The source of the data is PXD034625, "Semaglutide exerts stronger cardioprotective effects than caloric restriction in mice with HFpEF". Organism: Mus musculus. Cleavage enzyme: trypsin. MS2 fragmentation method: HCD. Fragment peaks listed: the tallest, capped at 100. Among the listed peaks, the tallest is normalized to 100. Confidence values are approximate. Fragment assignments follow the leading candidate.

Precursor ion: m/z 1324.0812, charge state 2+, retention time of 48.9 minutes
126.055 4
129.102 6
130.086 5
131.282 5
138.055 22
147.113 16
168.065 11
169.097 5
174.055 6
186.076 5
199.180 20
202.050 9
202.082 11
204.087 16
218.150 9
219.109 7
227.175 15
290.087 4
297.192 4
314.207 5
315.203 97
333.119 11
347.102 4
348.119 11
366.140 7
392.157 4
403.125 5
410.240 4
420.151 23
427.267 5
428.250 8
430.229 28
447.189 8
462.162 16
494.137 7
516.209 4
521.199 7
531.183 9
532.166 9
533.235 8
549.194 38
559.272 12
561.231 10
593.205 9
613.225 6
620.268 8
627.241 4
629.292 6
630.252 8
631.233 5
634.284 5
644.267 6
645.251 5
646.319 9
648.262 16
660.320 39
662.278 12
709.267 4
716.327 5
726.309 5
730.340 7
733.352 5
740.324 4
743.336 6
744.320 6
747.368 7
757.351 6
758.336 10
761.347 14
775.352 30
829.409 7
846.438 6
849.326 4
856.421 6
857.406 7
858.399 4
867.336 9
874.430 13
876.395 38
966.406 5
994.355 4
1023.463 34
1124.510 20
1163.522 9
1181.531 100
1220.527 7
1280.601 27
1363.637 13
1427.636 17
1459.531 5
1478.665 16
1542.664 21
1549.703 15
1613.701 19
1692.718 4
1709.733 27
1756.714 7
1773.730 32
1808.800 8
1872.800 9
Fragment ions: y1 147.113, y2 218.150, y3 315.203, y4 430.229, y5 559.272, y6 660.320, y8 876.395, y9 1023.463, y10 1124.510, y11 1181.531, y12 1280.601, y13 1427.636, y14 1542.664, y15 1613.701, y16 1773.730, b2 227.175, b3 314.207, b4 428.250, b5 646.319, b7 874.430, b10 1220.527, b16 1872.800, y1-H2O 129.102, y1-NH3 130.086, y3-H2O 297.192, y11-H2O 1163.522, y13-CH4SO 1363.637, y14-CH4SO 1478.665, y15-CH4SO 1549.703, y16-CH4SO 1709.733, y16-NH3 1756.714, y17-CH4SO 1808.800, b4-H2O 410.240, b5-NH3 629.292, b6-H2O 757.351, b6-NH3 758.336, b7-H2O 856.421, b7-NH3 857.406, a2 199.180, a7 846.438, internal PA 169.097, internal SN 202.082, internal NW(+31.99) 333.119, internal C(+57.02)AD 347.102, internal W(+31.99)E 348.119, internal SNW(+31.99) 420.151, internal W(+31.99)EV 447.189, internal NW(+31.99)E 462.162, internal C(+57.02)ADM(+15.99) 494.137, internal LSNW(+31.99) 533.235, internal SNW(+31.99)E 549.194, internal NW(+31.99)EV 561.231
Possible peptides:
1. LLSNW(+31.99)EVC(+57.02)ADM(+15.99)VGTFTDTEDPAK (confidence 90%)
Chemical formula: C112H171N27O43S2 | Monoisotopic mass: 2646.1465 Da | Matched intensity: 72% | Bonds covered: 20 of 22 | Protein's organism: Mus musculus | Residues whose order the peaks leave open: E6-V7